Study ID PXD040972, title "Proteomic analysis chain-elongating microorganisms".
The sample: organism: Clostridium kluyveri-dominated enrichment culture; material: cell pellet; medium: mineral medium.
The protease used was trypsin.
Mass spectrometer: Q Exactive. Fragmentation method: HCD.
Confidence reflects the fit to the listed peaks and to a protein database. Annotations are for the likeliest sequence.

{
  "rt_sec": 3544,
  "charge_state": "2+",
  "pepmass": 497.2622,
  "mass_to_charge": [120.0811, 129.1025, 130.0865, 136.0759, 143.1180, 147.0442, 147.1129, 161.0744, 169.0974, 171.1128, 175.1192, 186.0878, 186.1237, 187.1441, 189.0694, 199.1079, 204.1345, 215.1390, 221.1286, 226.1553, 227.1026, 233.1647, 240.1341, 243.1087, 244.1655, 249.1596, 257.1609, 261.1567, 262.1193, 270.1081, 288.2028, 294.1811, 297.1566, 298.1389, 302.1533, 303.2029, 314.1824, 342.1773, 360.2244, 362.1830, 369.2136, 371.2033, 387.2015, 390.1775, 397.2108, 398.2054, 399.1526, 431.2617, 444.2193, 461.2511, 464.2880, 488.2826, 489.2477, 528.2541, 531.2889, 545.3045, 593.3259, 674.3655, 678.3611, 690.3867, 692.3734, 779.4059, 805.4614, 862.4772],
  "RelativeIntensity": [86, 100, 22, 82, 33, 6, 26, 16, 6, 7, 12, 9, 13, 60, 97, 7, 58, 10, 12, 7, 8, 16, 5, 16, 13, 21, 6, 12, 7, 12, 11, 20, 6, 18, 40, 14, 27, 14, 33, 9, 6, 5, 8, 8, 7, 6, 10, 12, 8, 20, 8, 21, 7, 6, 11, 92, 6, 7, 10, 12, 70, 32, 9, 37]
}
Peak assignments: 147.1129 is y1 +K | 204.1345 is y2 +G | 303.2029 is y3 +V | 360.2244 is y4 +G | 431.2617 is y5 +A | 488.2826 is y6 +G | 545.3045 is y7 +G | 692.3734 is y8 +F | 805.4614 is y9 +L | 862.4772 is y10 +G | 189.0694 is b2 +MG | 302.1533 is b3 +L | 129.1025 is y1-H2O | 130.0865 is y1-NH3 | 186.1237 is y2-H2O | 161.0744 is a2 | 143.1180 is internal GL-CO | 171.1128 is internal GL | 186.0878 is internal GGA | 243.1087 is internal GGAG | 262.1193 is internal FGG | 120.0811 is imm(F)
Top candidate: MGLFGGAGVGK - 0.99
Matched intensity: 59%
Bonds covered: 10 of 10
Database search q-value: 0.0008
Neutral mass: 992.510 Da